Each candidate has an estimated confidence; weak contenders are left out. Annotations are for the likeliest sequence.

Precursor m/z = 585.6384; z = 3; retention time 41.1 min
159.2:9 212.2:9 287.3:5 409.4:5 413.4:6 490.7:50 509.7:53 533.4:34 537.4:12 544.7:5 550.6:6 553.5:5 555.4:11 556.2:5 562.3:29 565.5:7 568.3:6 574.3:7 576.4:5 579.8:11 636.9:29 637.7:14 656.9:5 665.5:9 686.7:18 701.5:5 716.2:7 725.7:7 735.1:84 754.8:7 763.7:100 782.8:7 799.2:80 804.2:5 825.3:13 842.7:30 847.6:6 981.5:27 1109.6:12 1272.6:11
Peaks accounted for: 409.4 (y3), 537.4 (y4), 665.5 (y5), 825.3 (y6), 413.4 (y6++), 981.5 (y8), 1109.6 (y9), 555.4 (y9++), 1272.6 (y10), 636.9 (y10++), 686.7 (y11++), 735.1 (y12++), 490.7 (y12+++), 763.7 (y13++), 509.7 (y13+++), 799.2 (y14++), 533.4 (y14+++), 842.7 (y15++), 562.3 (y15+++), 159.2 (b2), 287.3 (b4), 212.2 (b3-H2O), 579.8 (prec-H2O+++)
Suggested sequence: ASAGPVYKGVC[+57.0215]KQFSR - 99%
PTMs: carbamidomethylation on C11; Monoisotopic mass: 1753.8934 Da; Error: -0.0 ppm; Intensity explained: 86%; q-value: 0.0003; Protein's organism: Pogona vitticeps; Measured neutral mass: 1753.893 Da; Order not fixed by the main ion series: G9-V10, F14-R16

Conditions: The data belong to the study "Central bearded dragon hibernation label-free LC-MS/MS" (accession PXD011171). The specimen is from Pogona vitticeps. Cleavage enzyme: trypsin. Instrument: Orbitrap Fusion Lumos. Low-resolution MS/MS; allow 0.5 m/z on fragment masses.